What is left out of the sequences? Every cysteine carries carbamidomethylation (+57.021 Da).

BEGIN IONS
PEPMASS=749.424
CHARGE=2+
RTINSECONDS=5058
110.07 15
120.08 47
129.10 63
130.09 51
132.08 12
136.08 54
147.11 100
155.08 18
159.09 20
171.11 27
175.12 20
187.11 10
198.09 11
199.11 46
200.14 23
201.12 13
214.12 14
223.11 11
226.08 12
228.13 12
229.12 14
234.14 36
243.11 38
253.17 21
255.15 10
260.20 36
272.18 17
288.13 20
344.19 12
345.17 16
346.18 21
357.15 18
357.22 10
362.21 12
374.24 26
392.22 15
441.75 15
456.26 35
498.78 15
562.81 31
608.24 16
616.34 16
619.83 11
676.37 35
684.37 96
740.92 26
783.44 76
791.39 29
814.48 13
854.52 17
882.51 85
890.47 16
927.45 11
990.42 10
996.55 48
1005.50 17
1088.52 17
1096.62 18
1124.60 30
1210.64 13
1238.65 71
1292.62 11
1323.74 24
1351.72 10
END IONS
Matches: {"LRADLDVVNQNIK": "high"}
PTMs: none
Share of listed intensity explained: 65%
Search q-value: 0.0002
Species: Caenorhabditis elegans
Fragment matches: 129.10 -> y1-H2O | 130.09 -> y1-NH3 | 147.11 -> y1 | 200.14 -> int(NI-CO) | 201.12 -> int(DL-CO) | 214.12 -> int(VN) | 228.13 -> int(NI) | 229.12 -> int(DL) | 243.11 -> int(NQ) | 253.17 -> b2-NH3 | 260.20 -> y2 | 357.15 -> int(NQN) | 357.22 -> y3-NH3 | 374.24 -> y3 | 392.22 -> b7++ | 441.75 -> b8++ | 456.26 -> b4 | 498.78 -> b9++ | 562.81 -> b10++ | 616.34 -> y5 | 619.83 -> b11++ | 676.37 -> b12++ | 684.37 -> b6 | 740.92 -> parent-NH3++ | 783.44 -> b7 | 814.48 -> y7 | 882.51 -> b8 | 996.55 -> b9 | 1096.62 -> a10 | 1124.60 -> b10 | 1210.64 -> y11-H2O | 1238.65 -> b11 | 1323.74 -> a12 | 1351.72 -> b12

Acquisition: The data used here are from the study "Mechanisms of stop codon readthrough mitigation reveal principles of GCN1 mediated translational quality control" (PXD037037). Organisms in this study: Caenorhabditis elegans and Homo sapiens. Proteolysis was carried out with trypsin. Tandem mass spectra were obtained on Q Exactive HF by means of HCD fragmentation.